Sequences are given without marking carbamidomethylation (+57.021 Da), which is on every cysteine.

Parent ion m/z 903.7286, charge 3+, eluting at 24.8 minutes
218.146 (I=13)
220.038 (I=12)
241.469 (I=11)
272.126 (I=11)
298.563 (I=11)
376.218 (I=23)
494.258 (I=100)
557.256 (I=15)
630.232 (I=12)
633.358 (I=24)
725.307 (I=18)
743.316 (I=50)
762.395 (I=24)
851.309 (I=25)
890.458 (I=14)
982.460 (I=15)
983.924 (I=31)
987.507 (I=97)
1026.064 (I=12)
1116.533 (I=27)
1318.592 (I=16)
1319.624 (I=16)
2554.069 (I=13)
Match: LDGEAAGEPM[+15.9949]DTSTSDEPQESAVSAAK
Certainty: 0.90
Molecular formula: C108H173N29O50S
Explained intensity: 77%
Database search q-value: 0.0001
Protein: Cell division cycle protein 73 (cdc-73, Q9N5U5)
Location: 133-159
Organism: Caenorhabditis elegans
Precursor neutral mass: 2708.164 Da
Order taken from the database: L1-A6, G7-E8, P9-T14, S15-D16, S21-V23, S24-A25, A26-K27
Assignments: 218.146 (y2), 376.218 (y4), 633.358 (y7), 762.395 (y8), 890.458 (y9), 987.507 (y10), 494.258 (y10++), 1116.533 (y11), 1318.592 (y13), 983.924 (y19++), 557.256 (b6), 743.316 (b8), 725.307 (b8-H2O)

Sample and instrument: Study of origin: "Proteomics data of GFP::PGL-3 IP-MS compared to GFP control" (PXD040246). The sample derives from Caenorhabditis elegans. The sample: material: embryos; treatment: heat stress (26 °C); extract: GFP-Trap immunoprecipitation. Protease used: trypsin. Spectra were acquired by HCD fragmentation; the instrument was Orbitrap Exploris 480.